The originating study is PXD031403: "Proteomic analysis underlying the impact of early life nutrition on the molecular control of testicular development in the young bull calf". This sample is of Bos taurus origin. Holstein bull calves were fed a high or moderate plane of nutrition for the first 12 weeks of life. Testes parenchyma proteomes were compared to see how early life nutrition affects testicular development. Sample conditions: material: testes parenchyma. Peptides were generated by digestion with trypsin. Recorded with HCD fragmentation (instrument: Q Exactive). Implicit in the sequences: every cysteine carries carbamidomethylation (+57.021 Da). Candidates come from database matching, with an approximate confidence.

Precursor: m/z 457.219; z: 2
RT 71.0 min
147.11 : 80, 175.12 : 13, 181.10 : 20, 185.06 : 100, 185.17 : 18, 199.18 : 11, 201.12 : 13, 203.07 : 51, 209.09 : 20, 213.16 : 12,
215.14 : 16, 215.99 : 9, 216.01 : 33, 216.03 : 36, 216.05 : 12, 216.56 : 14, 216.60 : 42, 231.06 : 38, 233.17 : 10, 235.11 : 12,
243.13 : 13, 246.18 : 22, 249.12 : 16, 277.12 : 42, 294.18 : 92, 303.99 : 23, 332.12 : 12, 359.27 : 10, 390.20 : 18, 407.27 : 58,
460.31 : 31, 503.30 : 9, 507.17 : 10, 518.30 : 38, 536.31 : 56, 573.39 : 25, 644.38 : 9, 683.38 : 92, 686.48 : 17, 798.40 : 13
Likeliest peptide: DDFEIFK (prob. 0.99)
Intensity explained: 54%
Backbone bonds with an ion: 6 of 6
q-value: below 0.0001
Source protein: Complement C2 (C2, Q3SYW2)
Protein positions: 269-275
Taxon: Bos taurus
Neutral mass: 912.423 Da
Residues the ladder does not order: none
Peak annotations:
147.11,y1
203.07,a2
215.14,int. EI-CO
231.06,b2
243.13,int. EI
249.12,int. FE-CO
277.12,int. FE
294.18,y2
390.20,int. FEI
407.27,y3
507.17,b4
518.30,y4-H2O
536.31,y4
683.38,y5
798.40,y6